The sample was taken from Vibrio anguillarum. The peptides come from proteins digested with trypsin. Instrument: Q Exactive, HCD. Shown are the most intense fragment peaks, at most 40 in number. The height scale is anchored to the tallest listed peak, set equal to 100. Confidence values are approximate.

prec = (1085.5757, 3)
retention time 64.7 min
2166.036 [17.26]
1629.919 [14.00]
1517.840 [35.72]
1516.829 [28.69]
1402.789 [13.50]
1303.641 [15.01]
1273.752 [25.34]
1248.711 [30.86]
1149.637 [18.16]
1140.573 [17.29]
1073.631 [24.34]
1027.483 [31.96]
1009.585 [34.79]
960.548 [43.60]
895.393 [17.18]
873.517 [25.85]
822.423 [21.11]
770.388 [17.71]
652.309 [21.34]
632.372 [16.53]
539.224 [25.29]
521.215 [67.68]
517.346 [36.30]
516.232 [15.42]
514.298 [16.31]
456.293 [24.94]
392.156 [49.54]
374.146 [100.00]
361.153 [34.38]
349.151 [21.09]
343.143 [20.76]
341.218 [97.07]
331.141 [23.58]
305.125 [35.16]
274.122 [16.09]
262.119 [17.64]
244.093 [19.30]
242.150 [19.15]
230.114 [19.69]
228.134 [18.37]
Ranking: {"LC(+57.02)SLAQGVSGVSHELLNQIVTLINHDIAPR": 0.60, "anything else": 0.40}
Measured neutral mass: 3253.705 Da
What each peak is: [(274.122, "b2"), (343.143, "b3-H2O"), (361.153, "b3"), (456.293, "y4"), (822.423, "y7"), (1149.637, "y10"), (1248.711, "y11")]